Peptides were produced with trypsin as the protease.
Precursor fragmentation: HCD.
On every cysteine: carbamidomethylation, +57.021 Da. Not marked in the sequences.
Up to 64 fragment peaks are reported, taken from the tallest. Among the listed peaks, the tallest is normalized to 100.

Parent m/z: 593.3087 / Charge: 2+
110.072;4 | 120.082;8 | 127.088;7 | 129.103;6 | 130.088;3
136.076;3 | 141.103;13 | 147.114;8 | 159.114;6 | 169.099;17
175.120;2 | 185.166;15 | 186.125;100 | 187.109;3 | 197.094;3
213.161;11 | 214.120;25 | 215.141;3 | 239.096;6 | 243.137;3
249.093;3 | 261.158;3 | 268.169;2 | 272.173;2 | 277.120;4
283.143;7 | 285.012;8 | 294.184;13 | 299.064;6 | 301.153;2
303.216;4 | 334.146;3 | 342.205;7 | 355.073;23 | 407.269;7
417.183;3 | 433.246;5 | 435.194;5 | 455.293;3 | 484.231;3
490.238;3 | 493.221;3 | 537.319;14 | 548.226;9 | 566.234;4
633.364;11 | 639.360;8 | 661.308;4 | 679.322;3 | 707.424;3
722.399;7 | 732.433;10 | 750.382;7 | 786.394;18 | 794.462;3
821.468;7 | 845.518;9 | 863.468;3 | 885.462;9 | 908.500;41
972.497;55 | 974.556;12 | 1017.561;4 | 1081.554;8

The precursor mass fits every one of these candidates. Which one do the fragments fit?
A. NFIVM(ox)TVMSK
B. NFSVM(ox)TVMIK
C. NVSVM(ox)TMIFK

Answer: C (NVSVM(ox)TMIFK). The b and y ion matches total 1 for A, 1 for B and 9 for C.

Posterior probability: 98%
Fragment ions: 120.082 immonium F; 129.103 y1-H2O; 130.088 y1-NH3; 147.114 y1; 159.114 VS-CO internal; 169.099 VS-H2O internal; 186.125 a2; 187.109 VS internal; 197.094 b2-NH3; 214.120 b2; 249.093 M(ox)T internal; 283.143 b3-H2O; 294.184 y2; 301.153 b3; 334.146 SVM(ox) internal; 407.269 y3; 435.194 SVM(ox)T internal; 493.221 M(ox)TMI internal; 639.360 y5; 722.399 y6-CH4SO; 786.394 y6; 821.468 y7-CH4SO; 885.462 y7; 908.500 y8-CH4SO; 972.497 y8